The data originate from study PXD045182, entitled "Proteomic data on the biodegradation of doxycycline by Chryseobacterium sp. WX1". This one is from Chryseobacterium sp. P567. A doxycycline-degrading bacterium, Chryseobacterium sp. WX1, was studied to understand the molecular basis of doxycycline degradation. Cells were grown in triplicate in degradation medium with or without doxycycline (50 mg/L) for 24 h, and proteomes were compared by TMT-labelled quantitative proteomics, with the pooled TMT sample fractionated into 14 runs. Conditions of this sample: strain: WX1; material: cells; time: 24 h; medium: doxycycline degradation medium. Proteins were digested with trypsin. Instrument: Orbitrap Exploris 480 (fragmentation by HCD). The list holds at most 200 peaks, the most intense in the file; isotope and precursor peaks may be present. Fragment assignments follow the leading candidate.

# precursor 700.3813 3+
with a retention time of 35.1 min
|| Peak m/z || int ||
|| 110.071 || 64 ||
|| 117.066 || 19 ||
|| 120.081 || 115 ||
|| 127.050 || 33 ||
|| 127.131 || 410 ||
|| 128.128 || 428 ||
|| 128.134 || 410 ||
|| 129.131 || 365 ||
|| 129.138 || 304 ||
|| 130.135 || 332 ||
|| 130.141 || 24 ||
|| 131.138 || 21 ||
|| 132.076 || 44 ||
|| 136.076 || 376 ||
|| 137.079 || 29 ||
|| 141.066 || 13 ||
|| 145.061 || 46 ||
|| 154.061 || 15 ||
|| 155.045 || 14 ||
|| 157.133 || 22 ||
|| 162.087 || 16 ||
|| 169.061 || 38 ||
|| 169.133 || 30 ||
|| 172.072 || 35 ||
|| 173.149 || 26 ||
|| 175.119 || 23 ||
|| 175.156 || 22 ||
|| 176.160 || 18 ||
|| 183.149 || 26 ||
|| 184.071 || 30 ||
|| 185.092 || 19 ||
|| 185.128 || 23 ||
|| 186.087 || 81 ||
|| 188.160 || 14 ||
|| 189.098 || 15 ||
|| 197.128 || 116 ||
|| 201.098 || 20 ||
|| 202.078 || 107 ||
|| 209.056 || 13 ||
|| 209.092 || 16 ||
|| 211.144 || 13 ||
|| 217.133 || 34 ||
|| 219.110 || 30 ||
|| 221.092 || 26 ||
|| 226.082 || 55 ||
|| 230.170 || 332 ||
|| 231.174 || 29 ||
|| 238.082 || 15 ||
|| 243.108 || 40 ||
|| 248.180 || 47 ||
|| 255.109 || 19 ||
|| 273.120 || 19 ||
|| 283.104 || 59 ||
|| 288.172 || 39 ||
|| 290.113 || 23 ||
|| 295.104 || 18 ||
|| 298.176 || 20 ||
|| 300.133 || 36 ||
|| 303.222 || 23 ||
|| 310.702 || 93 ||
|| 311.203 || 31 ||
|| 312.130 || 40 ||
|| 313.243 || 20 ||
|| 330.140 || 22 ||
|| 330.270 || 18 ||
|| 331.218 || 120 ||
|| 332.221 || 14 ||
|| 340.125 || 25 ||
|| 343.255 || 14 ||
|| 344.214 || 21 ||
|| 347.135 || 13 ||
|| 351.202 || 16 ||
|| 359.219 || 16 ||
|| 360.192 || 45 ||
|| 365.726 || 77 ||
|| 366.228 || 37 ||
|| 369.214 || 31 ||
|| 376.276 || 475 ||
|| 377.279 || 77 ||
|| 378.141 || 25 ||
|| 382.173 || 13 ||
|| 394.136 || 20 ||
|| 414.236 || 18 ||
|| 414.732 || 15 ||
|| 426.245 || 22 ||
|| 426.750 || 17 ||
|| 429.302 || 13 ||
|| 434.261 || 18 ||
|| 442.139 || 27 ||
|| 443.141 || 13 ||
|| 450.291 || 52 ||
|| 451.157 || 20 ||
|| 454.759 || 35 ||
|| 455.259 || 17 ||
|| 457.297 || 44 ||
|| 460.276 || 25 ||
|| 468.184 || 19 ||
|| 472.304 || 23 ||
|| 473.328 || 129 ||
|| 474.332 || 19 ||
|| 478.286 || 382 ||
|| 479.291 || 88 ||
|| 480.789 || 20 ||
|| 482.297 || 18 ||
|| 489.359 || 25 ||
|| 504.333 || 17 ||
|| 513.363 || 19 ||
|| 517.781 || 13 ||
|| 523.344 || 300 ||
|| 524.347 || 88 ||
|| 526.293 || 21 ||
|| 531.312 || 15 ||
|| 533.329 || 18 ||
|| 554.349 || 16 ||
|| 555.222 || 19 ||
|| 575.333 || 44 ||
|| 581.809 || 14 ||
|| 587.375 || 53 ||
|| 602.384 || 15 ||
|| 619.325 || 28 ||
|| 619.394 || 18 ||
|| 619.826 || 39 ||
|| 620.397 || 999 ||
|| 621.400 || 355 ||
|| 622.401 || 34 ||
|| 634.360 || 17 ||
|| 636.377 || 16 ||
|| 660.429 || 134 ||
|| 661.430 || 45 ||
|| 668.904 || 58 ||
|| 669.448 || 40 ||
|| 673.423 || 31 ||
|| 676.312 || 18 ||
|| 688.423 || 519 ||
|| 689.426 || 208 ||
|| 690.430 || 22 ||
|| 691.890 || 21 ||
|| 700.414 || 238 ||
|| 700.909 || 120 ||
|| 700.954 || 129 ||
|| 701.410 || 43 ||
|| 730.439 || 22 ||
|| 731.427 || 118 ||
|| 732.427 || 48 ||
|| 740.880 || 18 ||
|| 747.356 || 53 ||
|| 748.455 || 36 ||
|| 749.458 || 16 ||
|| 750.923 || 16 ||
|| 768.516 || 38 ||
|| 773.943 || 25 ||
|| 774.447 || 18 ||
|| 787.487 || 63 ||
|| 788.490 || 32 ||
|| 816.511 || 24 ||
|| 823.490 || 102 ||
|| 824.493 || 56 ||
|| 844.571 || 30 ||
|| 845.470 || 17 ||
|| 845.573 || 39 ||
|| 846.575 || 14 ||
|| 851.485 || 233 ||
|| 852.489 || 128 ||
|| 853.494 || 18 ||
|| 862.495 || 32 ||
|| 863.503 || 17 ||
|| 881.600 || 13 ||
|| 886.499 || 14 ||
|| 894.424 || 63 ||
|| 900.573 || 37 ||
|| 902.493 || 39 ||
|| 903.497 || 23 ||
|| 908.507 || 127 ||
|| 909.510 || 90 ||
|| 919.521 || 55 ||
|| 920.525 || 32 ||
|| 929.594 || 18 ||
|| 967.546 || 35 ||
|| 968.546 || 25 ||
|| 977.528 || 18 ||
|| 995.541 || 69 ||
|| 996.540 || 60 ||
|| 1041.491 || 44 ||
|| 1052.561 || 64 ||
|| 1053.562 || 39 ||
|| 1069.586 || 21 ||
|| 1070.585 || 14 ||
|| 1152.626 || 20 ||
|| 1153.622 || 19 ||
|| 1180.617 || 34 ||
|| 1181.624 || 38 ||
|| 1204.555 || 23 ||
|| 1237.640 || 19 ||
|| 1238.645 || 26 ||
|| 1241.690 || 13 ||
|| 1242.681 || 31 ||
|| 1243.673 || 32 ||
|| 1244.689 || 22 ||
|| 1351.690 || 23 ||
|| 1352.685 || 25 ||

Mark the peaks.
376.276 [y1], 523.344 [y2], 620.397 [y3], 310.702 [y3++], 748.455 [y4], 862.495 [y5], 919.521 [y6], 331.218 [b1], 478.286 [b2], 575.333 [b3], 688.423 [b4], 851.485 [b5], 908.507 [b6], 995.541 [b7], 1052.561 [b8], 1180.617 [b9], 1237.640 [b10], 1351.690 [b11], 602.384 [y3-H2O], 731.427 [y4-NH3], 845.470 [y5-NH3], 902.493 [y6-NH3], 460.276 [b2-H2O], 977.528 [b7-H2O], 303.222 [a1], 450.291 [a2], 660.429 [a4], 823.490 [a5], 967.546 [a7], 1152.626 [a9], 117.066 [internal GS-CO], 127.050 [internal GS-H2O], 145.061 [internal GS], 172.072 [internal GN], 183.149 [internal PL-CO], 186.087 [internal GQ], 211.144 [internal PL], 221.092 [internal YG], 243.108 [internal NQ], 255.109 [internal SGQ-H2O], 273.120 [internal SGQ], 300.133 [internal QGN], 330.140 [internal GSGQ], 120.081 [Imm-F], 136.076 [Imm-Y], 230.170 [tag ion], 127.131 [reporter ion], 128.128 [reporter ion], 128.134 [reporter ion], 129.131 [reporter ion], 129.138 [reporter ion], 130.135 [reporter ion], 130.141 [reporter ion], 131.138 [reporter ion], 137.079 [Imm-Y isotope], 231.174 [tag ion isotope], 311.203 [y3++ isotope], 332.221 [b1 isotope], 377.279 [y1 isotope], 479.291 [b2 isotope], 524.347 [y2 isotope], 621.400 [y3 isotope], 622.401 [y3 2nd isotope], 661.430 [a4 isotope], 689.426 [b4 isotope], 690.430 [b4 2nd isotope], 732.427 [y4-NH3 isotope], 749.458 [y4 isotope], 824.493 [a5 isotope], 852.489 [b5 isotope], 853.494 [b5 2nd isotope], 863.503 [y5 isotope], 903.497 [y6-NH3 isotope], 909.510 [b6 isotope], 920.525 [y6 isotope], 968.546 [a7 isotope], 996.540 [b7 isotope], 1053.562 [b8 isotope], 1153.622 [a9 isotope], 1181.624 [b9 isotope], 1238.645 [b10 isotope], 1352.685 [b11 isotope]

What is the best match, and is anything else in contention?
{"(tmt)-TFPLYGSGQGNQPFK(tmt)": "secure, 99%"}

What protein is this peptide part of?
DUF885 domain-containing protein (EU348_18890, A0A411DRY4, Chryseobacterium indologenes), residues 138 to 152.